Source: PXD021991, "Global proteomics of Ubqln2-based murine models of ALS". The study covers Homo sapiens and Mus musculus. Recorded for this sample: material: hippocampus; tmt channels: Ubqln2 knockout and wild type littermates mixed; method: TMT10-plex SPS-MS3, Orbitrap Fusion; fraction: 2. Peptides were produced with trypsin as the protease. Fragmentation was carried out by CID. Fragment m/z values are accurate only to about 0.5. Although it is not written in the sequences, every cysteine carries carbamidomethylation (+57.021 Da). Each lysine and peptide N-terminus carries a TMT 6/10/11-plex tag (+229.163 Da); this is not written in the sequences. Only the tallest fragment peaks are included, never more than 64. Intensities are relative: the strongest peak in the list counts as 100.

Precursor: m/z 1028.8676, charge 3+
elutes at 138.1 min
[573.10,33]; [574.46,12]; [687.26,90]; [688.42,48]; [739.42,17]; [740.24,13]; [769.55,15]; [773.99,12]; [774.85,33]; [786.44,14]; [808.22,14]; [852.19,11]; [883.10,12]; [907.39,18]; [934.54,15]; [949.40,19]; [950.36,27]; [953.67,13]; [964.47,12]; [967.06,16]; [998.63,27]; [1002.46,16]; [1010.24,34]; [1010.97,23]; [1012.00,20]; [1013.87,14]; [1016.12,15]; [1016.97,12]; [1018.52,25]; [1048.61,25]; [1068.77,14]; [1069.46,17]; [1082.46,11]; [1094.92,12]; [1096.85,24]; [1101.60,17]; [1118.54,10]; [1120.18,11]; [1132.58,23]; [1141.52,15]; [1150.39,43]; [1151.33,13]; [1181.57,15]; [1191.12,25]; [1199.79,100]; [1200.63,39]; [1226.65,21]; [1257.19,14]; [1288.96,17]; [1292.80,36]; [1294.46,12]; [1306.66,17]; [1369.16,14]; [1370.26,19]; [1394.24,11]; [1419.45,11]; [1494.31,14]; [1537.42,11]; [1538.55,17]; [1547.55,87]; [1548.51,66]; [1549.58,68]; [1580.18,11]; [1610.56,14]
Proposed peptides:
#1 LTYSIVGSQIQGAPASSFVYVNPEDGR (highly likely)
Elemental formula: C135[13C]4H215N34[15N]O44; Calculated mass: 3083.5767 Da; Precursor mass error: +1.4 ppm; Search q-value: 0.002; Protein match: Protocadherin gamma-C5 (Pcdhgc5, Q91XW9); Position in protein: 489-515; Species: Mus musculus; Measured neutral mass: 3083.581 Da; Stretches of unproven order: L1-A13, P14-F18, P23-R27
Interpreted peaks: 1199.79 is b21^2 | 687.26 is y6 | 688.42 is y6 M+1 | 1150.39 is b20^2 | 1010.24 is b18-H2O^2 | 774.85 is b13^2 | 573.10 is y5 | 1048.61 is y9 | 949.40 is y8 | 769.55 is y14^2 | 1068.77 is b19^2 | 786.44 is y7